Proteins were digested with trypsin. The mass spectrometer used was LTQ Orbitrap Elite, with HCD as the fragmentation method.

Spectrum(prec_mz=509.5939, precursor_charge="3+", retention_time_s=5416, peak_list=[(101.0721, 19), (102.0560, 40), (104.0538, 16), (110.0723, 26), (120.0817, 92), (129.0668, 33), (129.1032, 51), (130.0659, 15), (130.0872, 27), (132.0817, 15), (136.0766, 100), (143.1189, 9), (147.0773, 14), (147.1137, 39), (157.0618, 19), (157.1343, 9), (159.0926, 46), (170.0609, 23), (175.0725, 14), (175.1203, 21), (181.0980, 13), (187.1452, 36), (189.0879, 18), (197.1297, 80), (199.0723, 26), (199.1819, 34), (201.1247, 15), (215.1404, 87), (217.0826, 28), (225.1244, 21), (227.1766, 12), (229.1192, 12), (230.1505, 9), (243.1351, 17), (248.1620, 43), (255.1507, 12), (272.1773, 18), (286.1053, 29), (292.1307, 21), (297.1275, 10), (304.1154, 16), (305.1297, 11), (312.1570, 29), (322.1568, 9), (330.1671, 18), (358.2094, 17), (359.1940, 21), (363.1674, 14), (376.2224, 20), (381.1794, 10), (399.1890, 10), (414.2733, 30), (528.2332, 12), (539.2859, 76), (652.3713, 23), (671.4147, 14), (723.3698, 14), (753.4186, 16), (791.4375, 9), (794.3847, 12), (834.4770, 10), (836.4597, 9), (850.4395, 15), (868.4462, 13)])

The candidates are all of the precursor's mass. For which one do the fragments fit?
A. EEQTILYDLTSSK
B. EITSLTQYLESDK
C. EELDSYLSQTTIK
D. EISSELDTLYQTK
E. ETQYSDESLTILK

Option D, EISSELDTLYQTK.

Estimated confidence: 99%
Marked peaks: 101.0721 is immonium Q, 102.0560 is a1+, 129.1032 is y1-H2O+, 130.0872 is y1-NH3+, 136.0766 is immonium Y, 147.0773 is internal SS-CO, 147.1137 is y1+, 157.0618 is internal SS-H2O, 175.0725 is internal SS, 189.0879 is internal SE-CO, 199.0723 is internal SE-H2O, 201.1247 is internal IS, 215.1404 is a2+, 217.0826 is internal SE, 225.1244 is b2-H2O+, 229.1192 is internal LD, 230.1505 is y2-H2O+, 243.1351 is b2+, 248.1620 is y2+, 286.1053 is internal SSE-H2O, 292.1307 is internal YQ, 304.1154 is internal SSE, 312.1570 is b3-H2O+, 330.1671 is b3+, 358.2094 is y3-H2O+, 359.1940 is y3-NH3+, 376.2224 is y3+, 399.1890 is b4-H2O+, 528.2332 is b5-H2O+, 539.2859 is y4+, 652.3713 is y5+, 753.4186 is y6+, 850.4395 is y7-H2O+, 868.4462 is y7+